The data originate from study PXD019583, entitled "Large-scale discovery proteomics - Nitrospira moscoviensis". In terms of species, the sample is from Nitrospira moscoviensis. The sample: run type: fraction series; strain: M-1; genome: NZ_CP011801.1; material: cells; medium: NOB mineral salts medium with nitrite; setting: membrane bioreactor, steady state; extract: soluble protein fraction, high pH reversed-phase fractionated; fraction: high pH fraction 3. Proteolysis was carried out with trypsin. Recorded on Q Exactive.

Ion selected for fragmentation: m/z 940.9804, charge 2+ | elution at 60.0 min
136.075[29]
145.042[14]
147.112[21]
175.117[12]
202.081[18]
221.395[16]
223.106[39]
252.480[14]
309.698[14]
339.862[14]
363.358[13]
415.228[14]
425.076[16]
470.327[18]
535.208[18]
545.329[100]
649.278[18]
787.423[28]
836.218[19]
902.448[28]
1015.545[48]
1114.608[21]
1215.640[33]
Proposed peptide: SYNSTLTVLDGGQPTVTK
Reliability: probable, 90%
Other contenders: nothing close
PTMs: none
Theoretical neutral mass: 1879.9527 Da
Share of listed intensity explained: 71%
Bonds covered: 7 of 17
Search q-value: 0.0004
Source protein: Putative Cytochrome c biogenesis protein, ResB-like (NITMOv2_0705, A0A0K2G842)
Organism: Nitrospira moscoviensis
Stretches of unproven order: S1-L6, G11-Q13, P14-T17
Fragment annotation:
m/z 136.08: imm(Y)
m/z 147.11: y1+
m/z 202.08: internal NS
m/z 223.11: a2+
m/z 535.21: b5-H2O+
m/z 545.33: y5+
m/z 649.28: b6-NH3+
m/z 787.42: y8+
m/z 902.45: y9+
m/z 1015.55: y10+
m/z 1114.61: y11+
m/z 1215.64: y12+